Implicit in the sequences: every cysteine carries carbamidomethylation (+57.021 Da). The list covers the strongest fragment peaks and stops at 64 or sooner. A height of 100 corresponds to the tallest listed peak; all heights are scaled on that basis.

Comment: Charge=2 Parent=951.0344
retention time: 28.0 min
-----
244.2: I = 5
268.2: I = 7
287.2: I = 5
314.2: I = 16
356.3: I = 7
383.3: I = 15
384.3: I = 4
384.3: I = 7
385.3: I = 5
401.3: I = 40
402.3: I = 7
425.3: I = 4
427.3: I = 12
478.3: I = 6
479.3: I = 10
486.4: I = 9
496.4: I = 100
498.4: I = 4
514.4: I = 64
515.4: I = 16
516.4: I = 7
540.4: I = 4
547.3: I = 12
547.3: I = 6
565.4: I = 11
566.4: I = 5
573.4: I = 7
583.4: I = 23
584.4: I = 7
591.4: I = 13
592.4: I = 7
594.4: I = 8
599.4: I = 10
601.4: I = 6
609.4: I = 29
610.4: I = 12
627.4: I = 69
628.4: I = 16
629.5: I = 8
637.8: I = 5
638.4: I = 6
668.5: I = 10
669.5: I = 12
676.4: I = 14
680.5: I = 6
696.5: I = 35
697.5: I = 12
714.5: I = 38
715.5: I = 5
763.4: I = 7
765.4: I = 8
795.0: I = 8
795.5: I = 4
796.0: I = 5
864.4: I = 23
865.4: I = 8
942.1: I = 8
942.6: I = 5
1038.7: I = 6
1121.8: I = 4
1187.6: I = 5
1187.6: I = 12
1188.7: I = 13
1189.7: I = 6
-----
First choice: SLISILSPLITSEGLDSR
Confidence: near certain, 99%
Also possible: -
Molecular formula: C83H145N21O29
Bond coverage: 9 of 17
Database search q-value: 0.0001
Source protein: Membrane-bound O-acyltransferase GUP1 (GUP1, P53154)
Protein's organism: Saccharomyces cerevisiae
Identified fragments: 547.3 y5, 676.4 y6, 763.4 y7, 864.4 y8, 1187.6 y11, 594.4 y11++, 637.8 y12++, 314.2 b3, 401.3 b4, 514.4 b5, 627.4 b6, 714.5 b7, 244.2 y2-H2O, 383.3 b4-H2O, 496.4 b5-H2O, 609.4 b6-H2O, 696.5 b7-H2O, 1121.8 b11-NH3, 486.4 a5, 599.4 a6, 942.1 prec-H2O++, 402.3 b4 13C, 515.4 b5 13C, 610.4 b6-H2O 13C, 628.4 b6 13C, 697.5 b7-H2O 13C, 715.5 b7 13C, 865.4 y8 13C

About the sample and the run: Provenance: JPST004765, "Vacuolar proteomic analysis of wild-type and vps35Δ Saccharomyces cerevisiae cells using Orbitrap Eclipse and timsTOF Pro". Species: Saccharomyces cerevisiae. The protease here was trypsin. Expect fragment mass errors of up to 0.5 m/z.